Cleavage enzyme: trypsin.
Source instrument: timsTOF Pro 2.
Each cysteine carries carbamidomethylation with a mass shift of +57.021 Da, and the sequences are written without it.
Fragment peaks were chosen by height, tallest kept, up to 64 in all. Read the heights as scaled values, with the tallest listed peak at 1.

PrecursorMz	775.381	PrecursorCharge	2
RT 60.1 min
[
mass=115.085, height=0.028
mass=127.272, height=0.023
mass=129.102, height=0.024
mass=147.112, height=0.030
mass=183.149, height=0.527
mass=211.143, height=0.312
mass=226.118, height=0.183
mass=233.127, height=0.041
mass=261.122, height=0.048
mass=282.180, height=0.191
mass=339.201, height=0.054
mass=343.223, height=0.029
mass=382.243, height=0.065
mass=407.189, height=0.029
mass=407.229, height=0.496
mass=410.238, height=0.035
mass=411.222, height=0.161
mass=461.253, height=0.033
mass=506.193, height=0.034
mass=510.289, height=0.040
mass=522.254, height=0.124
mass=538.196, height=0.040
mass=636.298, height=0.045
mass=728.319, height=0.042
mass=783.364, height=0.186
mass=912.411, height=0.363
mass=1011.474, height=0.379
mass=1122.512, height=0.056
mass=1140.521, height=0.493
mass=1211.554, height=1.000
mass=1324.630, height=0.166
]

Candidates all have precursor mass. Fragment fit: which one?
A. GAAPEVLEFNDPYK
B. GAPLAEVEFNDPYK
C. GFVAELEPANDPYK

Choice B, GAPLAEVEFNDPYK.

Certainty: 99%
Peak assignments: 1211.554 is y10+ | 183.149 is PL-CO internal | 407.229 is y3+ | 1140.521 is y9+ | 1011.474 is y8+ | 912.411 is y7+ | 211.143 is PL internal | 282.180 is APL internal | 783.364 is y6+ | 226.118 is b3+ | 1324.630 is y11+ | 411.222 is PLAE internal | 522.254 is y4+ | 382.243 is a5+ | 1122.512 is y9-H2O+ | 339.201 is b4+ | 261.122 is PY internal | 636.298 is y5+ | 233.127 is PY-CO internal | 510.289 is PLAEV internal | 410.238 is b5+ | 147.112 is y1+ | 129.102 is y1-H2O+